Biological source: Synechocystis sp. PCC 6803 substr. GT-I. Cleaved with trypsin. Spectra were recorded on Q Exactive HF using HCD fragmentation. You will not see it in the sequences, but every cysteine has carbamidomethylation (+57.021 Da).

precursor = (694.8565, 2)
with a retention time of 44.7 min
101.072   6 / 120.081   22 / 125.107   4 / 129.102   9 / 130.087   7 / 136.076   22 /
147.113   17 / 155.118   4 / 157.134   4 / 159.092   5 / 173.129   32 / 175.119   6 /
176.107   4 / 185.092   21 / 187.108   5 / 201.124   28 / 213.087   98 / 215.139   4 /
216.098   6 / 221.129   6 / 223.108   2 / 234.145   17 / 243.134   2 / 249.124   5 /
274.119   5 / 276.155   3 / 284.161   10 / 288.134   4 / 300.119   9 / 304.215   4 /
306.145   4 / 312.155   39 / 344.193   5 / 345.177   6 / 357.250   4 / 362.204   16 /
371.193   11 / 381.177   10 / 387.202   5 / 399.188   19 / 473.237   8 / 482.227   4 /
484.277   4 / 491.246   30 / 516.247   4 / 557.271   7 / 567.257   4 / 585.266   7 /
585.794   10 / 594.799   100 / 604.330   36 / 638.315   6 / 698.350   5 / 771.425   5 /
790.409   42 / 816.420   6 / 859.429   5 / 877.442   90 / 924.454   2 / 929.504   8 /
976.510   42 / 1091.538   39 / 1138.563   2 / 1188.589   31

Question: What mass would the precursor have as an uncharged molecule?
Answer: A neutral mass of 1387.698 Da follows from (m/z − 1.00728) × 2.

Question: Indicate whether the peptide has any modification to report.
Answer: The answer is no.

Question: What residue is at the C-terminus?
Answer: That is lysine (K).

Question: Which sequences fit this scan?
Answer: {"LSPDVSWIEQSK": "99%"}

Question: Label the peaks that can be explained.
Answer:
| m/z | ion |
|---|---|
| 101.072 | Q immonium |
| 129.102 | y1-H2O |
| 130.087 | y1-NH3 |
| 147.113 | y1 |
| 159.092 | W immonium |
| 173.129 | a2 |
| 185.092 | int SP |
| 187.108 | int VS |
| 201.124 | b2 |
| 213.087 | int PD |
| 215.139 | int IE-CO |
| 216.098 | int QS |
| 234.145 | y2 |
| 243.134 | int IE |
| 274.119 | int SW |
| 300.119 | int SPD |
| 312.155 | int PDV |
| 344.193 | y3-H2O |
| 345.177 | y3-NH3 |
| 362.204 | y3 |
| 371.193 | int IEQ |
| 387.202 | int SWI |
| 399.188 | int SPDV |
| 473.237 | y4-H2O |
| 491.246 | y4 |
| 516.247 | int SWIE |
| 557.271 | int WIEQ |
| 585.266 | int PDVSW |
| 585.794 | y10-H2O++ |
| 594.799 | y10++ |
| 604.330 | y5 |
| 638.315 | y11++ |
| 698.350 | int PDVSWI |
| 790.409 | y6 |
| 859.429 | y7-H2O |
| 877.442 | y7 |
| 976.510 | y8 |
| 1091.538 | y9 |
| 1188.589 | y10 |

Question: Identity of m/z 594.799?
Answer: The ion y10++ accounts for m/z 594.799: the last 10 residues (PDVSWIEQSK), charge 2+.

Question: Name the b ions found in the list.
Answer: b2.

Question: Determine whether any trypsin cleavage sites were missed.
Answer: Missed cleavages: none.

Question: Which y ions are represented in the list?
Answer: y1, y2, y3, y4, y5, y6, y7, y8, y9, y10 and y11.